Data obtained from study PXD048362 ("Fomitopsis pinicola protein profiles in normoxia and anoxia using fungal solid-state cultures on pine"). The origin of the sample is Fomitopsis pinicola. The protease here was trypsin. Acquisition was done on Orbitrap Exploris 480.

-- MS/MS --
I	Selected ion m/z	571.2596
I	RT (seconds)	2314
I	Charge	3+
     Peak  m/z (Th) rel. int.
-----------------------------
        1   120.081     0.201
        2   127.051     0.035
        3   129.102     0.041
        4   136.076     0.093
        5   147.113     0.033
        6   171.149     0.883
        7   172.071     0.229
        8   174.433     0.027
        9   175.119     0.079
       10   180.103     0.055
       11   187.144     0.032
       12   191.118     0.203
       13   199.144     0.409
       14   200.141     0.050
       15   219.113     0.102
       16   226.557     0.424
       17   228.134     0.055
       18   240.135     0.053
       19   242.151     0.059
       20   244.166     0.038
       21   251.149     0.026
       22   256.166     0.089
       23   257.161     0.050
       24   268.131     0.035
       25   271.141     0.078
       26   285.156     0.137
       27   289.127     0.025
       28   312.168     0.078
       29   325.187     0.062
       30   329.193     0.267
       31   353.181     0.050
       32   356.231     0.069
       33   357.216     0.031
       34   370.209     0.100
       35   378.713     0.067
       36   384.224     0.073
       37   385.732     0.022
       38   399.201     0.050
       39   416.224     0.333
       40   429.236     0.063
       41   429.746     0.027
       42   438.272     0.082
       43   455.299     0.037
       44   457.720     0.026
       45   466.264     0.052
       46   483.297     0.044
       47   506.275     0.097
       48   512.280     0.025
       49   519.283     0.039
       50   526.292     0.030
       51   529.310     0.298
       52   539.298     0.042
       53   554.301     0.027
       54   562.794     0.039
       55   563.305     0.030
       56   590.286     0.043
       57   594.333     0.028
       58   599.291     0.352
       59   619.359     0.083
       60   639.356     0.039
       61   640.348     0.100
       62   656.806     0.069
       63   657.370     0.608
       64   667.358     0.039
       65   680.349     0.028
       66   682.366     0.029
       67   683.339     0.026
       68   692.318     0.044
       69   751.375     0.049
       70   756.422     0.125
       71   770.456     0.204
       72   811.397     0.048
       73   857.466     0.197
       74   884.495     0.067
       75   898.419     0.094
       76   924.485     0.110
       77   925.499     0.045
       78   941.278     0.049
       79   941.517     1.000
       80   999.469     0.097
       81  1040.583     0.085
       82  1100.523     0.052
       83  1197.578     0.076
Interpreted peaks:
ion	m/z
y1-H2O	129.10
immonium Y	136.08
y1	147.11
y2	244.17
y5^2	329.19
y5-NH3	640.35
y5	657.37
y7-NH3	811.40
Best hit: LM[Oxidation]EDDTYNGYHIPK
Confidence: 0.60
Another precursor seems to contribute: VVGNIQLSPGR, charge 2, m/z 570.33; its peaks: y1 175.12, b2 199.14, b3 256.17, b4 370.21, y4 416.22, y5 529.31, y7 770.46, y8 884.50, y9 941.52, y10 1040.58